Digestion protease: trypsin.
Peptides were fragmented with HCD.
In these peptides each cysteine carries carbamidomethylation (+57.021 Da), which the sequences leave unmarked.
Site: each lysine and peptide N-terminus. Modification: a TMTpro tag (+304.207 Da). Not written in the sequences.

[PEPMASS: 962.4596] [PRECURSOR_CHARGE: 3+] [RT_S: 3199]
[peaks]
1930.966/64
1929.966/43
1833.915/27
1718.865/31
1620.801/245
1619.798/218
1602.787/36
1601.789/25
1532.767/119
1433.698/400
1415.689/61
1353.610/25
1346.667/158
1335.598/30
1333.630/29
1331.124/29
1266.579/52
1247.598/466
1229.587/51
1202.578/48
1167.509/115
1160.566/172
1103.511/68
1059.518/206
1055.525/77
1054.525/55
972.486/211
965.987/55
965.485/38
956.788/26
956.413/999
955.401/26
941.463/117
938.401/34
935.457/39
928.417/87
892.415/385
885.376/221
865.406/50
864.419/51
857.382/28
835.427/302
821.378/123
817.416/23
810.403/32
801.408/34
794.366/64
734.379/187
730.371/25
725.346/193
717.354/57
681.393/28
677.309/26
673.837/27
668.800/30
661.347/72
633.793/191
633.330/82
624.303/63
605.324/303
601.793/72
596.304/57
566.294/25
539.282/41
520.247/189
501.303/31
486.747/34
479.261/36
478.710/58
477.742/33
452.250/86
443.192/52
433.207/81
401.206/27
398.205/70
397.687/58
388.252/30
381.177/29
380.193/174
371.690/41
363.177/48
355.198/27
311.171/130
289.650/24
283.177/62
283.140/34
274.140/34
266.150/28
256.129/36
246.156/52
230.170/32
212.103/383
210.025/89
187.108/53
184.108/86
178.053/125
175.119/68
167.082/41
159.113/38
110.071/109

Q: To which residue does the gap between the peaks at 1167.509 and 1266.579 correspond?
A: The distance between the peaks is 99.070, which fits the residue mass of valine (V), 99.068.

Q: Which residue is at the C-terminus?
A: It is arginine (R).

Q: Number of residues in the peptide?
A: 26 residues.

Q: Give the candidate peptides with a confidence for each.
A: M[+15.9949]SGECAPNVSVSVSTSHTTISGGGSR
Assignment confidence: 99%

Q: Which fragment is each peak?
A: 175.119 y1+; 520.247 y6+; 633.330 y7+; 734.379 y8+; 835.427 y9+; 972.486 y10+; 486.747 y10++; 1059.518 y11+; 1160.566 y12+; 1247.598 y13+; 624.303 y13++; 1346.667 y14+; 673.837 y14++; 1433.698 y15+; 717.354 y15++; 1532.767 y16+; 1619.798 y17+; 810.403 y17++; 1718.865 y18+; 1929.966 y20+; 965.485 y20++; 452.250 b1+; 539.282 b2+; 596.304 b3+; 725.346 b4+; 885.376 b5+; 956.413 b6+; 1167.509 b8+; 1266.579 b9+; 1353.610 b10+; 817.416 y9-H2O+; 477.742 y10-H2O++; 1229.587 y13-H2O+; 1415.689 y15-H2O+; 1601.789 y17-H2O+; 661.347 b4-CH4SO+; 821.378 b5-CH4SO+; 892.415 b6-CH4SO+; 938.401 b6-H2O+; 1103.511 b8-CH4SO+; 1202.578 b9-CH4SO+; 1335.598 b10-H2O+; 857.382 a5+; 928.417 a6+; 956.788 precursor-NH3+++; 159.113 internal-VS-CO; 184.108 internal-PN-CO; 187.108 internal-VS; 212.103 internal-PN; 256.129 internal-SVS-H2O; 274.140 internal-SVS; 283.140 internal-APN; 311.171 internal-PNV; 398.205 internal-PNVS; 110.071 H immonium; 965.987 y20++ isotope; 1602.787 y17-H2O+ isotope; 1620.801 y17+ isotope; 1930.966 y20+ isotope

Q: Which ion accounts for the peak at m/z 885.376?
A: Ion b5+ is the peak at m/z 885.376: the first 5 residues (MSGEC), charge 1+.